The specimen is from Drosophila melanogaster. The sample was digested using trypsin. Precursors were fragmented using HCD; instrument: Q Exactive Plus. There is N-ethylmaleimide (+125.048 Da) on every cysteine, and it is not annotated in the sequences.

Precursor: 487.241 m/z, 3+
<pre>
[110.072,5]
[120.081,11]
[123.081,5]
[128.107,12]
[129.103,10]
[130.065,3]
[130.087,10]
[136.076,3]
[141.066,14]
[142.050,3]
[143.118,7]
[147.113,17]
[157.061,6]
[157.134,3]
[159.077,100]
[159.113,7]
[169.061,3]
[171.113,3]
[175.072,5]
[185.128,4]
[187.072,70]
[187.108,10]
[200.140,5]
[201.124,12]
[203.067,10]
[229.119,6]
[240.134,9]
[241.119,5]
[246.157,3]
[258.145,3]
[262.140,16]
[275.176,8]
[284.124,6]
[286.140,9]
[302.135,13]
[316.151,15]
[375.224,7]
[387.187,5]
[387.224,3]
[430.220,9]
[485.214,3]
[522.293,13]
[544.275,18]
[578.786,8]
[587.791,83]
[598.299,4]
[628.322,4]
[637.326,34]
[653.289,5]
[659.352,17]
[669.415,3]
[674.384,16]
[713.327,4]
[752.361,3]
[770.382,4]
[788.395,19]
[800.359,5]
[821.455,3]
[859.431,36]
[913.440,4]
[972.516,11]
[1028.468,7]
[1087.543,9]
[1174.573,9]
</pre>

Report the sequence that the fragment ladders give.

At charge 3+, a precursor m/z of 487.241 gives a neutral mass of 1458.701 Da.

We read the y series from the C-terminus, starting from water plus a proton (19.018):
y1 147.113: +128.095 = K
y2 262.140: +115.027 = D
y3 375.224: +113.084 = L/I
y4 522.293: +147.069 = F
y5 659.352: +137.059 = H
y6 788.395: +129.043 = possibly E
y7 859.431: +71.036 = A
y8 972.516: +113.085 = L/I
y9 1087.543: +115.027 = D
y10 1174.573: +87.030 = S
Last y -> MH+ (whole peptide): 285.14 = possibly E + R, or V + W (order not shown)

b series, read from the N-terminus, beginning at a proton (1.007):
b? 187.072: +186.065 = possibly W, or A + D, or E + G (order not shown)
b? 286.140: +99.068 = V

That gives <186.065>VSDLA<129.043>HFLDK; these steps do not settle the rest. I and L are not distinguished.

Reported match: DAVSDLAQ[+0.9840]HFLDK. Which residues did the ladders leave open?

186.065: DA, 186.064 by calculation
129.043: Q[+0.9840], 129.043 by calculation
The peptide's calculated mass is 1458.699 Da.

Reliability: firm
Peak annotations: 110.072 H immonium, 120.081 F immonium, 129.103 y1-H2O, 130.087 y1-NH3, 143.118 int. AV-CO, 147.113 y1, 157.134 int. LA-CO, 159.077 a2, 159.113 int. VS-CO, 169.061 b2-H2O, 171.113 int. AV, 175.072 int. SD-CO, 185.128 int. LA, 187.072 b2, 187.108 int. VS, 201.124 int. DL-CO, 203.067 int. SD, 229.119 int. DL, 258.145 a3, 262.140 y2, 284.124 int. VSD-H2O, 286.140 b3, 302.135 int. VSD, 316.151 int. SDL, 375.224 y3, 387.187 int. SDLA, 430.220 y7^2+, 485.214 int. AQ[+0.9840]HF, 522.293 y4, 544.275 y9^2+, 578.786 y10-H2O^2+, 587.791 y10^2+, 628.322 y11-H2O^2+, 637.326 y11^2+, 659.352 y5, 770.382 y6-H2O, 788.395 y6, 859.431 y7, 972.516 y8, 1087.543 y9, 1174.573 y10